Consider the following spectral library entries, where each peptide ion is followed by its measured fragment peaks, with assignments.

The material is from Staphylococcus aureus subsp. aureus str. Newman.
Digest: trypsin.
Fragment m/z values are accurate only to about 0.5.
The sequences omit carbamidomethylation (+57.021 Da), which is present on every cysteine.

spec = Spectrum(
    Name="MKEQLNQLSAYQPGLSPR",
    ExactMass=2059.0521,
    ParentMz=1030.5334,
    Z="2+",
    ms2=[(359.19, 4, "y3"), (529.34, 3, "y5"), (595.38, 4), (613.45, 4, "b5-NH3"), (626.40, 100, "y6"), (627.37, 26, "y6 13C"), (709.27, 4), (727.47, 4, "b6-NH3"), (736.42, 3, "y7-H2O"), (737.48, 8, "y7-NH3"), (744.48, 4, "b6"), (754.49, 37, "y7"), (755.48, 12, "y7 13C"), (827.92, 3), (855.45, 6, "b7-NH3"), (864.71, 3), (872.39, 6, "b7"), (917.59, 29, "y8"), (918.52, 8, "y8 13C"), (924.93, 3), (968.70, 13, "b8-NH3"), (985.62, 20, "b8"), (986.65, 7, "b8 13C"), (988.69, 27, "y9"), (989.70, 10, "y9 13C"), (1012.75, 10), (1013.61, 14), (1058.65, 4, "y10-NH3"), (1072.71, 8, "b9"), (1075.62, 63, "y10"), (1076.68, 27, "y10 13C"), (1109.83, 4), (1126.02, 4), (1126.75, 3, "b10-NH3"), (1143.60, 9, "b10"), (1144.68, 6, "b10 13C"), (1175.62, 3), (1188.80, 32, "y11"), (1189.82, 19, "y11 13C"), (1288.70, 3, "b11-H2O"), (1289.79, 6, "b11-NH3"), (1299.84, 5, "y12-NH3"), (1306.73, 19, "b11"), (1307.78, 15, "b11 13C"), (1316.87, 22, "y12"), (1317.86, 10, "y12 13C"), (1323.77, 3), (1399.74, 4), (1416.86, 5, "b12-H2O"), (1417.84, 14, "b12-NH3"), (1418.94, 8, "b12-NH3 13C"), (1430.88, 26, "y13"), (1431.83, 16, "y13 13C"), (1434.80, 58, "b12"), (1435.83, 24, "b12 13C"), (1543.93, 10, "y14"), (1545.00, 7, "y14 13C"), (1673.06, 4), (1702.04, 10, "b15"), (1702.97, 6, "b15 13C"), (1788.99, 6, "b16"), (1789.99, 6, "b16 13C"), (1801.05, 5, "y16"), (1802.12, 6, "y16 13C")]
)
Match probability: 99%

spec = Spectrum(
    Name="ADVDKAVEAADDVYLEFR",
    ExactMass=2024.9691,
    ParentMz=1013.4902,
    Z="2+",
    ms2=[(529.37, 13, "b5"), (564.44, 8, "y4"), (582.25, 17), (600.38, 22, "b6"), (611.36, 42), (671.50, 10, "a7"), (699.34, 27, "b7"), (727.49, 28, "y5"), (800.50, 10, "a8"), (810.46, 8, "b8-H2O"), (813.62, 26, "y14(2+)"), (826.47, 36, "y6"), (827.55, 14, "y6 13C"), (828.44, 25, "b8"), (835.64, 10), (871.06, 12, "y15(2+)"), (885.55, 14), (899.60, 31, "b9"), (906.57, 10), (911.63, 10), (920.60, 49, "y16(2+)"), (941.54, 47, "y7"), (942.63, 12, "y7 13C"), (970.57, 20, "b10"), (978.82, 13), (991.90, 16), (993.65, 17), (995.39, 32), (996.16, 18), (1004.90, 13), (1056.52, 42, "y8"), (1057.49, 10, "y8 13C"), (1085.65, 15, "b11"), (1094.73, 11), (1106.70, 8), (1111.58, 9), (1118.31, 8), (1127.56, 64, "y9"), (1153.69, 12), (1181.70, 44), (1198.67, 100, "y10"), (1199.67, 15, "y10 13C"), (1200.62, 24, "b12"), (1201.69, 12, "b12 13C"), (1213.75, 8), (1216.74, 11), (1228.10, 10), (1280.83, 15), (1299.70, 13, "b13"), (1309.68, 16, "y11-H2O"), (1327.72, 88, "y11"), (1328.72, 24, "y11 13C"), (1353.69, 11), (1357.79, 11), (1397.85, 10), (1398.69, 25), (1409.89, 14), (1415.82, 16), (1426.74, 88, "y12"), (1427.84, 17, "y12 13C"), (1497.87, 66, "y13"), (1498.85, 19, "y13 13C"), (1626.07, 8), (1704.94, 16, "b16")]
)
Match probability: 99%

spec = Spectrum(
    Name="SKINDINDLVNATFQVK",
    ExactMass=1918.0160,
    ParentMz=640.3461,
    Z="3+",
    ms2=[(185.19, 1), (214.13, 1), (216.14, 2, "b2"), (246.20, 2, "y2"), (343.24, 4), (357.21, 2), (374.21, 4, "y3"), (378.21, 2), (395.23, 10), (395.83, 4), (404.23, 6), (442.32, 5), (445.05, 5), (453.87, 8, "y8(2+)"), (493.39, 22), (507.35, 26, "b9(2+)"), (521.40, 17, "y4"), (534.43, 9), (542.83, 19), (543.48, 7), (548.21, 19), (556.96, 45, "b10(2+)"), (558.42, 6, "b5"), (605.53, 11), (612.31, 5), (614.03, 13, "b11(2+)"), (622.46, 46, "y5"), (623.40, 9, "y5 13C"), (628.76, 30), (631.60, 17), (671.44, 6, "b6"), (681.67, 3, "y12(2+)"), (691.16, 5), (693.48, 25, "y6"), (698.23, 3), (700.15, 10, "b13(2+)"), (754.20, 3), (764.65, 4, "b14-H2O(2+)"), (768.44, 3, "b7-NH3"), (772.67, 4), (789.53, 21, "y7-H2O"), (790.50, 14), (807.51, 100, "y7"), (808.55, 28, "y7 13C"), (828.74, 5), (837.47, 5, "b15(2+)"), (859.87, 6), (878.13, 10, "b16-H2O(2+)"), (886.95, 24, "b16(2+)"), (887.62, 11), (888.65, 7), (889.63, 10), (900.51, 18, "b8"), (906.60, 19, "y8"), (979.76, 2), (984.95, 4), (996.65, 2), (999.58, 7), (1000.64, 2), (1003.08, 2), (1013.57, 25, "b9"), (1014.65, 7, "b9 13C"), (1112.69, 14, "b10"), (1113.80, 3, "b10 13C")]
)
Match probability: 99%